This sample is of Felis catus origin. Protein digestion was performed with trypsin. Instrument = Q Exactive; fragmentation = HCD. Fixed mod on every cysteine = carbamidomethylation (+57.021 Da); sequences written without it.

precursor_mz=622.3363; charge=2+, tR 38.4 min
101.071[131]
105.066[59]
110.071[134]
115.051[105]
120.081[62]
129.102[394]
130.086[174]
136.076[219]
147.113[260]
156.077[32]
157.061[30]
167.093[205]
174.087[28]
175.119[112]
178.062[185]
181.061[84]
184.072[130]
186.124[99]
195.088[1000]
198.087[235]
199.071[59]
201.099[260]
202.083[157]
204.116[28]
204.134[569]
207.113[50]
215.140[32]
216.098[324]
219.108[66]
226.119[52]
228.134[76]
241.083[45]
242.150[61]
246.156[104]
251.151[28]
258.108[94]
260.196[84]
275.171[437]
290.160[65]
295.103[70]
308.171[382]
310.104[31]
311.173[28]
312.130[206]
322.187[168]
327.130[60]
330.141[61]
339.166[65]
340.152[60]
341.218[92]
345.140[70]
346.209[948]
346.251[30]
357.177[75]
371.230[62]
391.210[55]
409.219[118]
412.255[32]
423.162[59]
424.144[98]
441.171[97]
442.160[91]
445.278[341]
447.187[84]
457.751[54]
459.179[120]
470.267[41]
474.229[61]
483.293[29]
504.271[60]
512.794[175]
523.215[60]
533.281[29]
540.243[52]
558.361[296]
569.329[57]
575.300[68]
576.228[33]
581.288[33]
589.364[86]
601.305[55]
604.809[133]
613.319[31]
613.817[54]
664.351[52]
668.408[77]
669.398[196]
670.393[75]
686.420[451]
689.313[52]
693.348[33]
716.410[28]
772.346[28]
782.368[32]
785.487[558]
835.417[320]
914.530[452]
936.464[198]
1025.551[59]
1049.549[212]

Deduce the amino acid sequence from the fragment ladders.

With m/z 622.3363 and charge 2+, the precursor has a neutral mass of 1242.658 Da.

From the C-terminus, the y series, with water plus one proton (19.018) as its origin:
y1 147.113: +128.095 = K
y2 204.134: +57.021 = G
y3 275.171: +71.037 = A
y4 346.209: +71.038 = A
y5 445.278: +99.069 = V
y6 558.361: +113.083 = L/I
y7 686.420: +128.059 = Q
y8 785.487: +99.067 = V
y9 914.530: +129.043 = E
Final y -> MH+: 329.14 = unidentified residues

b series from the N-terminal end, starting value H+ (1.007):
b? 115.051: +114.044 = tentatively N, or G + G
b? 202.083: +87.032 = S
b? 330.141: +128.058 = Q
b? 459.179: +129.038 = E

That gives {114.044}SQEVQLVAAGK; these steps do not settle the rest. Mass does not tell L from I, so L stands for either.

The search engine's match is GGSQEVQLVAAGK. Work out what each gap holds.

GG accounts for the 114.044 gap (calc. 114.043).
The whole peptide comes to 1242.657 Da, against 1242.658 measured.

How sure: very high
Peak identities: immonium Q at 101.071, b(2) at 115.051, y(1)-H2O at 129.102, y(1)-NH3 at 130.086, y(1) at 147.113, a(3) at 174.087, b(3)-H2O at 184.072, y(2)-H2O at 186.124, internal SQ-H2O at 198.087, b(3) at 202.083, y(2) at 204.134, internal SQ at 216.098, internal VQ at 228.134, internal QL at 242.150, internal QE at 258.108, y(3) at 275.171, b(4)-H2O at 312.130, internal SQE-H2O at 327.130, b(4) at 330.141, internal QEV-H2O at 339.166, internal VQL at 341.218, internal SQE at 345.140, y(4) at 346.209, internal QEV at 357.177, internal QLVA at 412.255, b(5)-H2O at 441.171, b(5)-NH3 at 442.160, y(5) at 445.278, b(5) at 459.179, y(10)-H2O(2+) at 512.794, b(6)-H2O at 540.243, y(6) at 558.361, precursor-NH3(2+) at 613.817, y(7)-NH3 at 669.398, y(7) at 686.420, b(8)-NH3 at 782.368, y(8) at 785.487, y(9) at 914.530
Looks chimeric with: GHLTPYADELK/2 at m/z 622.32, with b(2) at 195.088, y(2) at 260.196, b(3) at 308.171, b(4) at 409.219, y(5) at 575.300, y(7) at 835.417, y(8) at 936.464, y(9) at 1049.549